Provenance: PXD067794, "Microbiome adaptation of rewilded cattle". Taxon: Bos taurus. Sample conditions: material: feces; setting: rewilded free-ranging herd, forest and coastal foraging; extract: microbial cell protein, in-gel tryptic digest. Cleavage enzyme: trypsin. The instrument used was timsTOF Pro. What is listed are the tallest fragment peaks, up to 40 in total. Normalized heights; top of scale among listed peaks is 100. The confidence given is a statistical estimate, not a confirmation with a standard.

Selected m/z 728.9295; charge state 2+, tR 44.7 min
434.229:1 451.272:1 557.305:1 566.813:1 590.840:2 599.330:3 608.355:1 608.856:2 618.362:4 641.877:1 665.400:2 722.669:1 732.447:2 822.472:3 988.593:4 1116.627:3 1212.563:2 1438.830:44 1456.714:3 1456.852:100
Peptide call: QLVQKELPNFLK (90%)
PTMs: none | Elemental formula: C68H113N17O18 | Explained intensity: 67% | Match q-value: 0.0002 | Protein: Protein S100-A9 (S100A9, P28783) | Residues: 39-50 | Organism: Bos taurus | Measured neutral mass: 1455.844 Da | Order not shown by the fragments: Q1-L2, K5-L7, P8-F10, L11-K12
Labelled peaks:
618.362  y5
988.593  y8 +KEL
1116.627  y9 +Q
608.355  y10 2+ +V
599.330  b10 2+
451.272  b4-H2O
822.472  b7-NH3
1456.852  precursor
608.856  y10 2+ M+1